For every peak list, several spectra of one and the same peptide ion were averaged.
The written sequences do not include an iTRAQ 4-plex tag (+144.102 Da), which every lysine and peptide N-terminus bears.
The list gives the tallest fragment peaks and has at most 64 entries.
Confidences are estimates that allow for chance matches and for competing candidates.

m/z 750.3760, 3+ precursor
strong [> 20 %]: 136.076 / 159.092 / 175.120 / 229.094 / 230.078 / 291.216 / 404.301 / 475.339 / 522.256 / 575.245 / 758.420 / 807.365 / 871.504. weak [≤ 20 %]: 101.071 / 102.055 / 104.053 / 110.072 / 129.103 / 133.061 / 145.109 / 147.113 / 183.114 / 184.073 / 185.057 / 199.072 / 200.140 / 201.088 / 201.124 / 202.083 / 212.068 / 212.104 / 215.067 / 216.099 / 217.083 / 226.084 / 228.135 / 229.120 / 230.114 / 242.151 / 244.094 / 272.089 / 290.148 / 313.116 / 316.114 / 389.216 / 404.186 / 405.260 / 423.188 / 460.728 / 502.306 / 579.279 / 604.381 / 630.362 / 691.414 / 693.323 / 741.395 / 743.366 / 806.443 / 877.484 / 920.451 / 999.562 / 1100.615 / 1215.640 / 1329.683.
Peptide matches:
#1 MM(ox)VGNNLNDTQLQQLVDR	55%
#2 M(ox)MVGNNLNDTQLQQLVDR	45%
Annotated peaks (top candidate):
- 807.365: b6
- 175.120: y1
- 758.420: y6
- 871.504: y7
- 522.256: b3
- 630.362: y5
- 290.148: y2
- 693.323: b5
- 145.109: tag ion
- 502.306: y4
- 999.562: y8
- 423.188: b2
- 389.216: y3
- 743.366: b6-CH4SO
- 101.071: Imm-Q
- 920.451: b7
- 104.053: Imm-M
- 1329.683: y11
- 1100.615: y9
- 579.279: b4
- 741.395: y6-NH3
- 1215.640: y10

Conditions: The sample was prepared from Plasmodium falciparum. The method of fragmentation was HCD.